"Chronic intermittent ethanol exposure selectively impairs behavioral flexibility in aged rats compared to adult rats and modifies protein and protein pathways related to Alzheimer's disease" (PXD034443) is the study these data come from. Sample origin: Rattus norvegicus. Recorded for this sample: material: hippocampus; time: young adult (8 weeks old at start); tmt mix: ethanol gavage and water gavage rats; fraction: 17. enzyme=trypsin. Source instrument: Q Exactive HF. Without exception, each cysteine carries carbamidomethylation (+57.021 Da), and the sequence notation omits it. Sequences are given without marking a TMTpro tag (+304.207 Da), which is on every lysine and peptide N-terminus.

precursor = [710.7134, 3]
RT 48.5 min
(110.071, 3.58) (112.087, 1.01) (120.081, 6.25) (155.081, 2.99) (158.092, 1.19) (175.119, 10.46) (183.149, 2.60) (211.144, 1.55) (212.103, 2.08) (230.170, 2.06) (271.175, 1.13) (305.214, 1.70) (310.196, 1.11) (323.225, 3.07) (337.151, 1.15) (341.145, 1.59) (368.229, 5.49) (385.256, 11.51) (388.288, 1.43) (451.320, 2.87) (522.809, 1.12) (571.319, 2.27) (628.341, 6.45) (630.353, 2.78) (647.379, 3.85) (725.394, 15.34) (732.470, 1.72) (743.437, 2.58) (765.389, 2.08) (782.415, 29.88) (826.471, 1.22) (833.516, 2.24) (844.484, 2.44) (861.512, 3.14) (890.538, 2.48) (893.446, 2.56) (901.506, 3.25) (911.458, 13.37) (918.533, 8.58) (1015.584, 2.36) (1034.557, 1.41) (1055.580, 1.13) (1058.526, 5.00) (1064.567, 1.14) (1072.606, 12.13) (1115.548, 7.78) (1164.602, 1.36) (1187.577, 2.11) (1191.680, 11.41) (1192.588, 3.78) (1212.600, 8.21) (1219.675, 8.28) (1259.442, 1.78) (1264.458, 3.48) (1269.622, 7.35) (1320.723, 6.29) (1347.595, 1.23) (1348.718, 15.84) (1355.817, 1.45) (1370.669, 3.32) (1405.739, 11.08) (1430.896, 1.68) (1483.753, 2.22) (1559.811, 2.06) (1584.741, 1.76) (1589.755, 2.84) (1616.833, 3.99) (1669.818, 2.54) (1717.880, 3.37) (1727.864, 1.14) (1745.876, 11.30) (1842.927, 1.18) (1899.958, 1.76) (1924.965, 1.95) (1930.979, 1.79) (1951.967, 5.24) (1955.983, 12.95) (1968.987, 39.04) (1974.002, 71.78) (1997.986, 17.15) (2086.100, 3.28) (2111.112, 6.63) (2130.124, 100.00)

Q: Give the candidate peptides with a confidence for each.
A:
1) RGELTGPGFEGPGGEPIR, confident

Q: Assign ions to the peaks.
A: immonium R-17 (112.087); immonium F (120.081); internal GP (155.081); y1-17 (158.092); y1 (175.119); internal PI-28 (183.149); internal PI (211.144); internal GPG (212.103); y2-17 (271.175); tag ion (305.214); internal EGPG (341.145); y3-17 (368.229); y3 (385.256); y5 (571.319); y6 (628.341); b3-17 (630.353); b3 (647.379); y7 (725.394); b4-17 (743.437); y8-17 (765.389); y8 (782.415); a5 (833.516); b5-17 (844.484); b5 (861.512); a6 (890.538); y9-18 (893.446); b6-17 (901.506); y9 (911.458); b6 (918.533); b7 (1015.584); b8-17 (1055.580); y10 (1058.526); b8 (1072.606); y11 (1115.548); a9 (1191.680); y12 (1212.600); b9 (1219.675); y13 (1269.622); a10 (1320.723); b10 (1348.718); y14 (1370.669); b11 (1405.739); y15 (1483.753); b13 (1559.811); b14 (1616.833); y17 (1669.818); a15 (1717.880); b15-18 (1727.864); b15 (1745.876); b16 (1842.927); parent (2130.124)